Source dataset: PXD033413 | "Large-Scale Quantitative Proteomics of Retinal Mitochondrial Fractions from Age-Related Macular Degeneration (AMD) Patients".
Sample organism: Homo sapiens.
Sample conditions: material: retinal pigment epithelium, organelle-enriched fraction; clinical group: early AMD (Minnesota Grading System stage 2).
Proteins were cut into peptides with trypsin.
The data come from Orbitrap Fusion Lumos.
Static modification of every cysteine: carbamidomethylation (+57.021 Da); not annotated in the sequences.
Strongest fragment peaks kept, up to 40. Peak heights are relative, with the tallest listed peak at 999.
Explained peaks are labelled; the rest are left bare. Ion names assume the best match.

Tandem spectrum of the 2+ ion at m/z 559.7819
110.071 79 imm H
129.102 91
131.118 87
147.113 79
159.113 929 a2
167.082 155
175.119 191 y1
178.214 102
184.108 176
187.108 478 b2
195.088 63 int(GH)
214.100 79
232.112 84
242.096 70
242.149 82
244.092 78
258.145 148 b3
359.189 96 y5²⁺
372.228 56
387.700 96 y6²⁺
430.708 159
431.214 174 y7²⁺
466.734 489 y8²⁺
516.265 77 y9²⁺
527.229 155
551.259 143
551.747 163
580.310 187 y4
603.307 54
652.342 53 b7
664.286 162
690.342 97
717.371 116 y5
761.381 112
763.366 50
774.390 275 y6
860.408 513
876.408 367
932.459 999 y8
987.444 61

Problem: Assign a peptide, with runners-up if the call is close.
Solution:
* SVASGHLYER (confident)

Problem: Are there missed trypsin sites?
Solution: Missed sites: 0.

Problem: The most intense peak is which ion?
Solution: What appears at m/z 932.459 is y8, namely the last 8 residues (ASGHLYER), charge 1+.

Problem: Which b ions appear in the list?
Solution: b2, b3 and b7.

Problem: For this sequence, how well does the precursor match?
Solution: m/z (calc) = 559.7831; error = -2.1 ppm.